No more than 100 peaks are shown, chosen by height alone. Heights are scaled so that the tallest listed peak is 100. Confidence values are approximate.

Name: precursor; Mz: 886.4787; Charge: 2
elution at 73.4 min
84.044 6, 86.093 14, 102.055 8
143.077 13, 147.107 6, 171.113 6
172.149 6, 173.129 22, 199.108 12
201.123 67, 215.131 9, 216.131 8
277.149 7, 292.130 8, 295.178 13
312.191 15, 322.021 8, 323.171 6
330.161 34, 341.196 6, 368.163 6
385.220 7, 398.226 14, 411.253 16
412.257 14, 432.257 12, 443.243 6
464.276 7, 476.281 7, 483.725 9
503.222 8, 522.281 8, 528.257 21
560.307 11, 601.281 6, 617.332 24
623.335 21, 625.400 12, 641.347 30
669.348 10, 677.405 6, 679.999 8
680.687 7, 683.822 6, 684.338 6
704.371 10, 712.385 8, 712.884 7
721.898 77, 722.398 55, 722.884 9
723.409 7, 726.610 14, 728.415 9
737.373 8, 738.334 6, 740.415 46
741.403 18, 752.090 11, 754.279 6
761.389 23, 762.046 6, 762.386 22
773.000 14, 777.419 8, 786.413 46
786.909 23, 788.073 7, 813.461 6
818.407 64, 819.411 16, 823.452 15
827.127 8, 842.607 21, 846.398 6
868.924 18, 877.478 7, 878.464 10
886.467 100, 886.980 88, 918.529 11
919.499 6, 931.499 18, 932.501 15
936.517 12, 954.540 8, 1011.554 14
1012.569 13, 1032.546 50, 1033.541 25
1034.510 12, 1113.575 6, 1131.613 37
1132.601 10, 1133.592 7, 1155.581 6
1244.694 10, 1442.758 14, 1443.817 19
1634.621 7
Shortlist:
1) SIEPTLVTLGGSGGASGLR (0.99)
Mods: none; Molecular formula: C75H130N22O27; Monoisotopic mass: 1770.9476 Da; Precursor error: -2.7 ppm; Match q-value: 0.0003; Taxon: Haloferax mediterranei; Measured neutral mass: 1770.943 Da; Order not fixed by the main ion series: S1-I2, P4-T5, G14-A15, S16-R19
Peak annotations:
ion	m/z
y4	432.257
y6 +GA	560.307
y7 +G	617.332
y8 +S	704.371
y9 +G	761.389
y10 +G	818.407
y11 +L	931.499
y12 +T	1032.546
y13 +V	1131.613
y14 +L	1244.694
y16^2 +PT	721.898
y17^2 +E	786.413
b2 +SI	201.123
b3 +E	330.161
b5 +PT	528.257
b6 +L	641.347
b7 +V	740.415
b9 +TL	954.540
b10 +G	1011.554
y13-H2O	1113.575
y17-H2O^2	777.419
b6-H2O	623.335
b8-H2O	823.452
b9-H2O	936.517
a2	173.129
parent-H2O^2	877.478
LG internal	171.113
PT internal	199.108
PTL internal	312.191
immonium E-H2O	84.044
immonium E	102.055
y16^2 M+1	722.398
y9 M+1	762.386
y17^2 M+1	786.909
y10 M+1	819.411
y11 M+1	932.501
y12 M+1	1033.541

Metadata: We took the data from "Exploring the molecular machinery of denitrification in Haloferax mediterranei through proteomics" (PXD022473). Sample organism: Haloferax mediterranei ATCC 33500. The sample: strain: R-4 (ATCC 33500); material: membrane fraction (detergent micelles); genotype: wild type; treatment: anaerobic with 50 mM nitrate (denitrifying); time: 6 days anaerobic incubation; medium: 20% salt water with 0.5% yeast extract; extract: Triton X-100 solubilised membrane proteins; method: reversed-phase peptide LC, positive ESI QTOF, Auto MS/MS. The peptides come from proteins digested with trypsin. Fragmentation | CID.